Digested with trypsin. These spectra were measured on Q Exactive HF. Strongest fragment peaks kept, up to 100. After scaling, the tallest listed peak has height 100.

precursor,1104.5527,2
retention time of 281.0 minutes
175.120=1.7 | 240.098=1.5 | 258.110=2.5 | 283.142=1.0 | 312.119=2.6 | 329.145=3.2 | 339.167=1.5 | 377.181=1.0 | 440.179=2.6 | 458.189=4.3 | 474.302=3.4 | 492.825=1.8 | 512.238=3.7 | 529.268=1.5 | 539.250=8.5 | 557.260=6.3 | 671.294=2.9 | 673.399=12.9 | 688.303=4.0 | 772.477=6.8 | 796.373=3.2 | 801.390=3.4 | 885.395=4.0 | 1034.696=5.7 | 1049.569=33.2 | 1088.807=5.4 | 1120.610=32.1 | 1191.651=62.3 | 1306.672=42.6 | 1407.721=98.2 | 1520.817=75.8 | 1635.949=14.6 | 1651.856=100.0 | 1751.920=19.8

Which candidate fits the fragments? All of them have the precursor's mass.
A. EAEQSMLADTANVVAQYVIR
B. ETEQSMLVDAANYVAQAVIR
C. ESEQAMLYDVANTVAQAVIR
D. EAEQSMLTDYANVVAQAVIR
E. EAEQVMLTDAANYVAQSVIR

EAEQVMLTDAANYVAQSVIR, listed as E. Compare the matched b and y ions: 2 for A, 1 for B, 1 for C, 2 for D and 15 for E.

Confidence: 99%
Marked peaks: 175.120 y1+ | 240.098 int(EQ-H2O) | 258.110 int(EQ) | 312.119 b3-H2O+ | 329.145 int(AEQ) | 377.181 int(NYV) | 440.179 b4-H2O+ | 458.189 b4+ | 474.302 y4+ | 539.250 b5-H2O+ | 557.260 b5+ | 673.399 y6+ | 688.303 b6+ | 772.477 y7+ | 801.390 b7+ | 885.395 b8-NH3+ | 1049.569 y9+ | 1120.610 y10+ | 1191.651 y11+ | 1306.672 y12+ | 1407.721 y13+ | 1520.817 y14+ | 1651.856 y15+